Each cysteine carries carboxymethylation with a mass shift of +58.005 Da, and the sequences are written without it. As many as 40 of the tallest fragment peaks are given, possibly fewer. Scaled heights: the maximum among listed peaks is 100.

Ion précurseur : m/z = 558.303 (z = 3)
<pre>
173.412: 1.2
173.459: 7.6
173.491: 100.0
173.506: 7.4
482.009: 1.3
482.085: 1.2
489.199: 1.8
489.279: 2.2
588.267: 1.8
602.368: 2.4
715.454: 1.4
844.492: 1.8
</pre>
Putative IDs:
  CVDLVIQELINTVR | 90%
Mods: only the fixed ones
Molecular formula: C72H125N19O24S
Theoretical neutral mass: 1671.8866 Da
Share of listed intensity explained: 9%
Bonds covered: 6 of 13
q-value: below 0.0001
Residues the ladder does not order: C1-L4, I6-Q7, N11-R14
Annotated peaks:
- y(4), 489.28
- y(5), 602.37
- y(6), 715.45
- y(7), 844.49
- b(4), 489.20
- b(5), 588.27

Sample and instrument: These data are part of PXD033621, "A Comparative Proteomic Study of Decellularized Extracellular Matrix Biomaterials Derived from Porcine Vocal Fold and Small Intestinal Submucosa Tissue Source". The sample was obtained from Sus scrofa. Cleaved with trypsin. Instrument | Orbitrap Fusion.